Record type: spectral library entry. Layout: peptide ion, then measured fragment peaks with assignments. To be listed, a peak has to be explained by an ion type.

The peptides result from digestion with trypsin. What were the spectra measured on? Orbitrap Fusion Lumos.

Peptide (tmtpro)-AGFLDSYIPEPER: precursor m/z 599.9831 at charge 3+
  120.0804 : 212 (immonium F)
  136.0753 : 319 (immonium Y)
  175.1184 : 93 (y1)
  199.1069 : 74 (internal PE-28)
  227.1019 : 82 (internal PE)
  229.1171 : 38 (internal LD)
  287.1346 : 25 (y2-17)
  305.2132 : 15 (whole tag)
  314.1577 : 93 (y5^2)
  376.2507 : 76 (b1)
  383.2031 : 13 (y3-18)
  384.1864 : 161 (y3-17)
  401.2130 : 401 (y3)
  433.2721 : 133 (b2)
  530.2551 : 43 (y4)
  552.3448 : 73 (a3)
  580.3396 : 521 (b3)
  610.2819 : 42 (y5-17)
  627.3077 : 999 (y5)
  693.4238 : 148 (b4)
  740.3933 : 106 (y6)
  808.4495 : 192 (b5)
  877.4715 : 243 (b6-18)
  895.4810 : 247 (b6)
  903.4534 : 35 (y7)
  990.4939 : 21 (y8)
  1030.5527 : 57 (a7)
  1040.5331 : 57 (b7-18)
  1058.5427 : 75 (b7)
  1105.5128 : 24 (y9)
Assignment confidence: 99%

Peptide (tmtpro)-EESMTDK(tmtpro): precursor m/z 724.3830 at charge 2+
  305.2145 : 276 (whole tag)
  406.2627 : 125 (a1)
  434.2579 : 490 (b1)
  451.3204 : 999 (y1)
  535.3054 : 93 (a2)
  563.2996 : 450 (b2)
  566.3472 : 306 (y2)
  622.3357 : 72 (a3)
  632.3216 : 50 (b3-18)
  650.3312 : 388 (b3)
  667.3954 : 414 (y3)
  715.3820 : 158 (precursor-18^2)
  753.3776 : 134 (a4)
  763.3589 : 71 (b4-18)
  781.3727 : 342 (b4)
  798.4362 : 212 (y4)
  854.4230 : 72 (a5)
  864.4147 : 51 (b5-18)
  882.4180 : 275 (b5)
  885.4670 : 363 (y5)
  979.4377 : 72 (b6-18)
  996.4985 : 41 (y6-18)
  997.4474 : 927 (b6)
  1014.5103 : 332 (y6)
Assignment confidence: 99%

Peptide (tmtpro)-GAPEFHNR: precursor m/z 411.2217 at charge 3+
  110.0714 : 157 (immonium H)
  120.0807 : 185 (immonium F)
  175.1189 : 148 (y1)
  213.6138 : 137 (y3^2)
  227.1025 : 55 (internal PE)
  272.1351 : 53 (y2-17)
  285.1348 : 79 (internal FH)
  289.1615 : 159 (y2)
  305.2149 : 86 (whole tag)
  351.6690 : 26 (y5^2)
  362.2357 : 377 (b1)
  400.1963 : 81 (y6^2)
  405.2778 : 258 (a2)
  409.1932 : 59 (y3-17)
  426.2203 : 282 (y3)
  433.2733 : 999 (b2)
  573.2888 : 346 (y4)
  631.3723 : 77 (a4)
  659.3688 : 191 (b4)
  684.3198 : 101 (y5-18)
  702.3320 : 251 (y5)
  799.3835 : 164 (y6)
  870.4150 : 32 (y7)
Assignment confidence: 99%

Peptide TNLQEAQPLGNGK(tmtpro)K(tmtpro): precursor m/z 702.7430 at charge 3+
  200.1024 : 44 (internal AQ)
  216.0974 : 304 (b2)
  242.1496 : 47 (internal LQ)
  258.1082 : 61 (internal QE)
  305.2142 : 27 (whole tag)
  311.1345 : 43 (internal QEA-18)
  329.1451 : 52 (internal QEA)
  329.1811 : 107 (b3)
  371.1915 : 23 (internal LQE)
  440.2113 : 43 (b4-17)
  451.3190 : 100 (y1)
  457.2391 : 40 (b4)
  470.8235 : 50 (y3^2)
  527.8468 : 57 (y4^2)
  556.3567 : 250 (y5^2)
  569.2560 : 34 (b5-17)
  586.2805 : 37 (b5)
  612.8991 : 78 (y6^2)
  639.3091 : 25 (b6-18)
  640.2951 : 35 (b6-17)
  652.9153 : 46 (y7-17^2)
  657.3193 : 22 (b6)
  661.4252 : 999 (y7^2)
  716.9412 : 168 (y8-17^2)
  725.4529 : 57 (y8^2)
  760.9731 : 125 (y9^2)
  816.4888 : 26 (y10-18^2)
  825.4941 : 93 (y10^2)
  871.5323 : 33 (internal PLGNGK(tmtpro))
  881.0142 : 31 (y11-17^2)
  889.5270 : 42 (y11^2)
  940.6439 : 24 (y3)
  1111.7115 : 60 (y5)
  1321.8455 : 60 (y7)
Assignment confidence: 99%

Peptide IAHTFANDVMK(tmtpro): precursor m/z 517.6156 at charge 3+
  230.0765 : 44 (internal ND)
  239.1135 : 66 (internal HT)
  305.2132 : 117 (whole tag)
  310.1506 : 39 (internal AHT)
  322.1868 : 220 (b3)
  405.2235 : 74 (b4-18)
  423.2342 : 148 (b4)
  427.1946 : 60 (b8-17^2)
  435.7088 : 63 (b8^2)
  451.3191 : 872 (y1)
  542.3099 : 51 (a5)
  552.2917 : 83 (b5-18)
  570.2998 : 93 (b5)
  582.3596 : 999 (y2)
  613.3444 : 34 (a6)
  623.3267 : 41 (b6-18)
  641.3386 : 168 (b6)
  681.4263 : 40 (y3)
  755.3840 : 60 (b7)
  852.4013 : 99 (b8-18)
  870.4081 : 406 (b8)
Assignment confidence: 99%